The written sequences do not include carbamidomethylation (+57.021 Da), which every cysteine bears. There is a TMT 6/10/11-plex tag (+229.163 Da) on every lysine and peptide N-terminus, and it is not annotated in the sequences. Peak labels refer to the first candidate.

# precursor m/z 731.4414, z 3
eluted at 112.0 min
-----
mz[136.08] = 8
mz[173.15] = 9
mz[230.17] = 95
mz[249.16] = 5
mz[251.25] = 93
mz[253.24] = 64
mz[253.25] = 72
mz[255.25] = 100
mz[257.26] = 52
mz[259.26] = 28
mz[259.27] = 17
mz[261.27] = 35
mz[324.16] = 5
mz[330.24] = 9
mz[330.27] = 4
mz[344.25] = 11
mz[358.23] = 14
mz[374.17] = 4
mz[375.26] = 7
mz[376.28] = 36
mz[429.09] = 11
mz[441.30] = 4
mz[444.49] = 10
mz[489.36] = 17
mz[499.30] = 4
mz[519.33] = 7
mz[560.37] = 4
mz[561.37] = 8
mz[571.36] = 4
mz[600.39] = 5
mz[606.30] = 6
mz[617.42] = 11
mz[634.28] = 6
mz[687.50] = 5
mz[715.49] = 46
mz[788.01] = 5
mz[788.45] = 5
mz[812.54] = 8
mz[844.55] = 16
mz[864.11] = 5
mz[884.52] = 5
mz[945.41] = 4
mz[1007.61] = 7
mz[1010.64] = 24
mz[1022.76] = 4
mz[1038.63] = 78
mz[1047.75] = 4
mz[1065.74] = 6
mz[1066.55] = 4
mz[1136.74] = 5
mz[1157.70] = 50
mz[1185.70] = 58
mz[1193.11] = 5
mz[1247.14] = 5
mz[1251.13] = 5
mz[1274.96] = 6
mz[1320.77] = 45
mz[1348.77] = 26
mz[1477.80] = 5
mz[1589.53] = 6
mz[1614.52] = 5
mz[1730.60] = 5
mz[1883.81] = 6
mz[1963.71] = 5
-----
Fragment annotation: 376.28 -> y1 +K, 489.36 -> y2 +I, 617.42 -> y3 +Q, 844.55 -> y5 +IN, 1007.61 -> y6 +Y, 358.23 -> b1 +Q, 715.49 -> b2 +K, 812.54 -> b3 +P, 1038.63 -> b5 +PE, 1185.70 -> b6 +F, 1348.77 -> b7 +Y, 788.45 -> b9^2+ +IN, 600.39 -> y3-NH3, 330.24 -> a1, 687.50 -> a2, 1010.64 -> a5, 1157.70 -> a6, 1320.77 -> a7, 324.16 -> internal PPE, 374.17 -> internal PEF, 634.28 -> internal PPEFY, 136.08 -> imm(Y), 230.17 -> cleaved tag
Top candidate: QKPPEFYINQIK
Reliability: confident, 99%
Next best: none found
Chemical formula: C95[13C]12H169N20[15N]3O25
Theoretical neutral mass: 2191.2974 Da
Bond coverage: 9 of 11
Source protein: Collagen, type VI, alpha 1 (A0A3Q2E7W9)
Location: 30-41
Organism: Cyprinodon variegatus
Neutral mass: 2191.302 Da
Residues the ladder does not order: P4-E5, I8-N9

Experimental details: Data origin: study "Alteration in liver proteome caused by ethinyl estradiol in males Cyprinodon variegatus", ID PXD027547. Sample origin: Cyprinodon variegatus. Sample conditions: run type: fraction series; material: liver; sex: male; TMT mix: 5 ethinyl estradiol 100 ng/L pools and 5 solvent control (DMSO) pools; time: 7 days exposure. The digestion used trypsin. Recorded on LTQ Orbitrap Elite.